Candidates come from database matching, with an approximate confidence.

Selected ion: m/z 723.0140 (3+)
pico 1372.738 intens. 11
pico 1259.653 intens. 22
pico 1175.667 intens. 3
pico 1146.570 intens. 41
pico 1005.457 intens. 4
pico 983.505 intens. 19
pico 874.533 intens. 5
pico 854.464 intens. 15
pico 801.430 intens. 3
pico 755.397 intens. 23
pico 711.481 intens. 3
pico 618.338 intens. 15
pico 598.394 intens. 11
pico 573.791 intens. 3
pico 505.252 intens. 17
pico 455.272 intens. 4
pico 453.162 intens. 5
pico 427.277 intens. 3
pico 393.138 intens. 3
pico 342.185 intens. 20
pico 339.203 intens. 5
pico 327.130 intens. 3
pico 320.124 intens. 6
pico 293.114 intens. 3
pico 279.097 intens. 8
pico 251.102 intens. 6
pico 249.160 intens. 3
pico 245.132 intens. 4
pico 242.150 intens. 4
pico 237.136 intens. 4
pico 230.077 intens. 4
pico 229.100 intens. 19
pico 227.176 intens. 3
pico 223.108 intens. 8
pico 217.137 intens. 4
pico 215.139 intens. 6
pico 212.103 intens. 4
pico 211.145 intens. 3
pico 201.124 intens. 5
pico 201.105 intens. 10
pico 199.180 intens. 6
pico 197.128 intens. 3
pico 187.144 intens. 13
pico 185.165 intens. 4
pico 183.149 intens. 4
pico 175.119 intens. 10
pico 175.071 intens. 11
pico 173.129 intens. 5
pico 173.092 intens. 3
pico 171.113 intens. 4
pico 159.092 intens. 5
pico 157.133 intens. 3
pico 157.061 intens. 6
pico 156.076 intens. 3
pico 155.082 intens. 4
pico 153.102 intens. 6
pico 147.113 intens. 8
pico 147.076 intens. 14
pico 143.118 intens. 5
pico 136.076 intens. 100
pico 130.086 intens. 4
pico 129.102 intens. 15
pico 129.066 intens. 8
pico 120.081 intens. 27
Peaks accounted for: 175.119 y1 +R, 505.252 y4 +GSW, 618.338 y5 +L, 755.397 y6 +H, 854.464 y7 +V, 983.505 y8 +E, 1146.570 y9 +Y, 573.791 y9²⁺, 1259.653 y10 +I, 1372.738 y11 +L, 175.071 b2 +SS, 453.162 b4 +YD, 157.061 b2-H2O, 320.124 b3-H2O, 147.076 a2, 143.118 int. LG-CO, 171.113 int. LG, 199.180 int. LI-CO, 201.105 int. PM-CO, 212.103 int. NP, 217.137 int. ML-CO, 223.108 int. SY-CO, 227.176 int. LI, 229.100 int. PM, 230.077 int. DN, 237.136 int. VH, 245.132 int. ML, 251.102 int. SY, 279.097 int. YD, 293.114 int. YE, 327.130 int. DNP, 342.185 int. PML, 393.138 int. YDN, 455.272 int. PMLI, 136.076 Y immonium, 159.092 W immonium
Top candidate: SSYDNPMLIYEVHLGSWR
Match probability: 99%
Elemental formula: C98H143N25O29S; Calculated monoisotopic mass: 2166.0204 Da; Measured neutral mass: 2166.020 Da

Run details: The peptides result from digestion with trypsin. Instrument and fragmentation method: Q Exactive HF, HCD.